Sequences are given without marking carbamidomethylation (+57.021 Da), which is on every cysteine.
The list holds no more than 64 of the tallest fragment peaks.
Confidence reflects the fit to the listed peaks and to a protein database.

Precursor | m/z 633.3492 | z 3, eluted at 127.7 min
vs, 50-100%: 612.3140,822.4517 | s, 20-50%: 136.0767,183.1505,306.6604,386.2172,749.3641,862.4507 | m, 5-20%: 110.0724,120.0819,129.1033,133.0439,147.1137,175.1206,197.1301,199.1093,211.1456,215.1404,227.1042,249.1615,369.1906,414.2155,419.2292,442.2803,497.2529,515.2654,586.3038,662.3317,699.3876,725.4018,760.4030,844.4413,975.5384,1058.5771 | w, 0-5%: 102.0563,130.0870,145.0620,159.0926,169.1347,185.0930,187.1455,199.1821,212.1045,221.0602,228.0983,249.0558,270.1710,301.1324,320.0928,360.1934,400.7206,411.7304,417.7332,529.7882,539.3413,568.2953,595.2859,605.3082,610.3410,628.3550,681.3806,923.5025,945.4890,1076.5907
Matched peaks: 175.1206 y1 +R, 386.2172 y3 +PN, 612.3140 y5 +PQ(+0.98), 306.6604 y5 2+, 725.4018 y6 +L, 822.4517 y7 +P, 411.7304 y7 2+, 923.5025 y8 +T, 414.2155 b3 +IYH, 515.2654 b4 +T, 628.3550 b5 +I, 699.3876 b6 +A, 862.4507 b7 +Y, 975.5384 b8 +L, 1076.5907 b9 +T, 369.1906 y3-NH3, 595.2859 y5-NH3, 497.2529 b4-H2O, 610.3410 b5-H2O, 681.3806 b6-H2O, 844.4413 b7-H2O, 1058.5771 b9-H2O, 529.7882 b9-H2O 2+, 249.1615 a2, 183.1505 int. PL-CO, 187.1455 int. TI-CO, 197.1301 int. TI-H2O, 199.1093 int. TP, 211.1456 int. PL, 212.1045 int. PN, 215.1404 int. TI, 227.1042 int. PQ(+0.98), 301.1324 int. YH, 110.0724 H immonium, 136.0767 Y immonium
Proposed sequence: IYHTIAYLTPLPQ(+0.98)PNR (0.98)
Mods: deamidation on Q13
Bond coverage: 11 of 15
Source protein: Microsomal glutathione S-transferase 1 (MGST1, P10620)
Location: 115-130
Precursor neutral mass: 1897.026 Da
Residues the ladder does not order: I1-H3, P12-Q13, P14-N15

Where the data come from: Origin (species): Homo sapiens. Sample conditions: method: Q Exactive, LC-MS/MS. The enzyme used for digestion was trypsin. Fragmentation was carried out by HCD.